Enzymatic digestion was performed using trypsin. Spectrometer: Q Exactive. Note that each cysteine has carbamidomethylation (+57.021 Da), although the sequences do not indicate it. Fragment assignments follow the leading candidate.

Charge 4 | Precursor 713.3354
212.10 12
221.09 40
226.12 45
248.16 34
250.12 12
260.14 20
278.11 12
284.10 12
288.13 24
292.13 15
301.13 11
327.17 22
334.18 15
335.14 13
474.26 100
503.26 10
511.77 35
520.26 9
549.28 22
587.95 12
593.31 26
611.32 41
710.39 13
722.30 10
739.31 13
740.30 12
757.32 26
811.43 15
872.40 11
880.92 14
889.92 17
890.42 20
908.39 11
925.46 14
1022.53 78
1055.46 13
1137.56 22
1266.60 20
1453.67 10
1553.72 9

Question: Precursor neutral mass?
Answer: 2849.312 Da, the result of (m/z minus 1.00728) times 4.

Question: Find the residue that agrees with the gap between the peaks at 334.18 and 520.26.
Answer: Measured gap 186.08 versus residue mass 186.08: a match to tryptophan (W).

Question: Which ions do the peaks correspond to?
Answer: {"474.26": "y4", "1022.53": "y9", "226.12": "internal PQ", "611.32": "y5", "221.09": "b2", "511.77": "y9^2", "248.16": "y2", "757.32": "internal PQTWED", "593.31": "y5-H2O", "288.13": "internal TW", "327.17": "internal PQT", "1137.56": "y10", "549.28": "internal PNTVH", "890.42": "y15^2 13C", "260.14": "internal TW-CO", "1266.60": "y11", "889.92": "y15^2", "334.18": "b3", "811.43": "y7", "292.13": "internal YGA", "880.92": "y15-H2O^2", "710.39": "y6", "335.14": "internal NYG", "1055.46": "b9-NH3", "278.11": "internal NY", "212.10": "internal PN", "250.12": "internal NY-CO", "908.39": "b8-NH3", "301.13": "internal WN", "1553.72": "y13", "520.26": "b4"}

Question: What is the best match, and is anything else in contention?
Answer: GYLWNYGAFPQTWEDPNTVHPETK, 99%